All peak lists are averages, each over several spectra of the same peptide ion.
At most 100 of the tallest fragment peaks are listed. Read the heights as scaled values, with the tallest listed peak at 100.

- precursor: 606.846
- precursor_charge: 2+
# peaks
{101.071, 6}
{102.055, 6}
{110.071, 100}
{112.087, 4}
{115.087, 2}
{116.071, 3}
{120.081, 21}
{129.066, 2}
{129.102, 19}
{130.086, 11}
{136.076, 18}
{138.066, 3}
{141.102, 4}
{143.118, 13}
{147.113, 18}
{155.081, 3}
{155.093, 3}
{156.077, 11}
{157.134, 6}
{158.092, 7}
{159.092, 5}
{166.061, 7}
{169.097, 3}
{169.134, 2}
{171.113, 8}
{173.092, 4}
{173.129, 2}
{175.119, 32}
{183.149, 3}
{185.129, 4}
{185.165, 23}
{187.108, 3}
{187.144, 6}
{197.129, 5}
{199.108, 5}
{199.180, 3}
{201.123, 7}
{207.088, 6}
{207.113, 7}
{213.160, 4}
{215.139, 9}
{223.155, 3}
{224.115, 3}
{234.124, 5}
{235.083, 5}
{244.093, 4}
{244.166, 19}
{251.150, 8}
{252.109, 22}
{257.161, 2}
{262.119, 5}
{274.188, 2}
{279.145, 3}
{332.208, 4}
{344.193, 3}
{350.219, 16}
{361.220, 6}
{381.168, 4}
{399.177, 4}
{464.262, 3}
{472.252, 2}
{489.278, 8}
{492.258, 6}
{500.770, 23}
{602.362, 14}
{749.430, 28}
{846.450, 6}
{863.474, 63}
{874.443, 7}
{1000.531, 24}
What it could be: {"VIHNFLQSVR": "99%"}
Calculated mass: 1211.6775 Da; Backbone bonds with an ion: 8 of 9; From protein: Fumarate hydratase class II (fumC, P05042); Position in protein: 365-374; Taxon: Escherichia coli; Order not fixed by the main ion series: V1-I2
Fragment ions: immonium Q = 101.071, immonium H = 110.071, immonium R-NH3 = 112.087, immonium F = 120.081, y1-NH3 = 158.092, int(SV-H2O) = 169.097, y1 = 175.119, a2 = 185.165, int(SV) = 187.108, b2 = 213.160, int(IH-CO) = 223.155, int(HN-CO) = 224.115, int(NF-CO) = 234.124, int(IH) = 251.150, int(HN) = 252.109, y2-NH3 = 257.161, int(NF) = 262.119, y2 = 274.188, b3-H2O = 332.208, y3-NH3 = 344.193, b3 = 350.219, y3 = 361.220, int(HNF) = 399.177, b4 = 464.262, y4-NH3 = 472.252, y4 = 489.278, y8-NH3^2 = 492.258, y8^2 = 500.770, y5 = 602.362, y6 = 749.430, y7-NH3 = 846.450, y7 = 863.474, y8 = 1000.531

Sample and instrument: The sample was obtained from Escherichia coli. Fragmentation = HCD.